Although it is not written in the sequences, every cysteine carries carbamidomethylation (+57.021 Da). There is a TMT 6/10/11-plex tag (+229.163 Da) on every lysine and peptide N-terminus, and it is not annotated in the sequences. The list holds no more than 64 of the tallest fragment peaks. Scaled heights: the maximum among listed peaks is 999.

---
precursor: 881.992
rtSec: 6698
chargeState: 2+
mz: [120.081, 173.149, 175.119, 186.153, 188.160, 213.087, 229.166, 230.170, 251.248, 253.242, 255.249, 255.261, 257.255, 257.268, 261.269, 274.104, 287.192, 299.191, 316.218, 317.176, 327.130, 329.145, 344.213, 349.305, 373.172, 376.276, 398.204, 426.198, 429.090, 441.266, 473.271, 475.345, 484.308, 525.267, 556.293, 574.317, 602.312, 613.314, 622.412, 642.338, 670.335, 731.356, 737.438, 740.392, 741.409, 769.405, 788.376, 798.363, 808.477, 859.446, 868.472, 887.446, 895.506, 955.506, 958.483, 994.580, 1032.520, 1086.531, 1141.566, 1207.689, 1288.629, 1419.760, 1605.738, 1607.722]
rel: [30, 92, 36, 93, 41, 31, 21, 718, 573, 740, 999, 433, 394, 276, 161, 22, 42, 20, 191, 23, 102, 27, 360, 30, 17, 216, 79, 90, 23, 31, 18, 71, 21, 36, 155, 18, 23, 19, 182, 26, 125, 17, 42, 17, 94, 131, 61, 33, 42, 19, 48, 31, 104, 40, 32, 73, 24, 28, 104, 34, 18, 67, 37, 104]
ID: NPDGGVVSADFVK
Estimated probability: 99%
Modified residues: only the fixed ones; Molecular formula: C73[13C]8H129N17[15N]2O24; Monoisotopic mass: 1761.9667 Da; Explained intensity: 41%; Cleavages seen: 12 of 12; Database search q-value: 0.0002; Neutral mass: 1761.969 Da; Order not fixed by the main ion series: none
Fragment matches: 120.08 F immonium | 230.17 whole tag | 274.10 internal SAD | 316.22 a1 | 327.13 internal PDGG | 329.15 internal DGGV | 344.21 b1 | 373.17 internal VSAD | 376.28 y1 | 426.20 internal PDGGV | 441.27 b2 | 475.35 y2 | 525.27 internal PDGGVV | 556.29 b3 | 613.31 b4 | 622.41 y3 | 642.34 a5 | 670.34 b5 | 737.44 y4 | 741.41 a6 | 769.41 b6 | 808.48 y5 | 868.47 b7 | 895.51 y6 | 955.51 b8 | 994.58 y7 | 1141.57 b10 | 1207.69 y10 | 1288.63 b11 | 1419.76 y12
Probably co-isolated: GWEEGVAQMSVGQR/2 at m/z 881.94, with 175.12 y1 | 473.27 b2 | 602.31 b3 | 731.36 b4 | 788.38 b5 | 887.45 b6 | 958.48 b7 | 1032.52 y10

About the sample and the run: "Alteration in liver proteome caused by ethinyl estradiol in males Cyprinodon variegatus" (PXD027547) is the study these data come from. The sample is from Cyprinodon variegatus. Experimental condition: run type: fraction series; material: liver; sex: male; TMT mix: 5 ethinyl estradiol 100 ng/L pools and 5 solvent control (DMSO) pools; time: 7 days exposure. Protease for the digest: trypsin. Which instrument? LTQ Orbitrap Elite.